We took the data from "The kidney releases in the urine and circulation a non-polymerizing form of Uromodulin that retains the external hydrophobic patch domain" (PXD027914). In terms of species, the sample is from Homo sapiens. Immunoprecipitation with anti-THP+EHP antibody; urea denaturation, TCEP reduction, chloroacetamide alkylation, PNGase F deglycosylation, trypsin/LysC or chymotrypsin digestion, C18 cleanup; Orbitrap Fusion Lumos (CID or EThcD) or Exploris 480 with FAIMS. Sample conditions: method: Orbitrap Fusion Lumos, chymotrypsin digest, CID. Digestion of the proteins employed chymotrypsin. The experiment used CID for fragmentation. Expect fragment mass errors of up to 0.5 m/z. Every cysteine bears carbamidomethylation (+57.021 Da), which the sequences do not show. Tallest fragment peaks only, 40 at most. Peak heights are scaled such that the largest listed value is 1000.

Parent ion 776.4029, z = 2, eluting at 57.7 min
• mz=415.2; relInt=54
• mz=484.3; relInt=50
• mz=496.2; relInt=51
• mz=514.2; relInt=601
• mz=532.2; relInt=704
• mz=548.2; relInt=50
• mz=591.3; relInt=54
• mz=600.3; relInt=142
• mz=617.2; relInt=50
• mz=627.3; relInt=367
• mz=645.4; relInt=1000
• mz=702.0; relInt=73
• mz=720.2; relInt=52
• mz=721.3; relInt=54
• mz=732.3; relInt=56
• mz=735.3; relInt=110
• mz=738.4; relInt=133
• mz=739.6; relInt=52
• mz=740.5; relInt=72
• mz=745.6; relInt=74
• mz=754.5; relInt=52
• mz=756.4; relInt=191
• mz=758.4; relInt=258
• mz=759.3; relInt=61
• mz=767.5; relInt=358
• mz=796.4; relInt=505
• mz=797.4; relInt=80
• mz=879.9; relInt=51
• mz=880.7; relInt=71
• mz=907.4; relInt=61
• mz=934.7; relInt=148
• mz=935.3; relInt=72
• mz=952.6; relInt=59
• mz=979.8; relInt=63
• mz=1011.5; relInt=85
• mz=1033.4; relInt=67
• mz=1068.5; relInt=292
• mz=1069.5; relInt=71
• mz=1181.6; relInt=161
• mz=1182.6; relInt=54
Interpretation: LTGVLGSQPVGGQAHM (0.90)
Calculated mass: 1550.7875 Da
Share of listed intensity explained: 38%
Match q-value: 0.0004
Species: Homo sapiens
Peptide ends: one end was not made by the enzyme
Labelled peaks: y(6) at 600.3, y(8) at 796.4, y(10) at 1011.5, y(11) at 1068.5, y(12) at 1181.6, y(12)²⁺ at 591.3, b(5) at 484.3, b(8) at 756.4, b(10) at 952.6, y(9)-NH3 at 907.4, b(8)-H2O at 738.4, b(10)-H2O at 934.7, p-H2O²⁺ at 767.5, b(8)-H2O 13C at 739.6, y(8) 13C at 797.4, y(11) 13C at 1069.5, y(12) 13C at 1182.6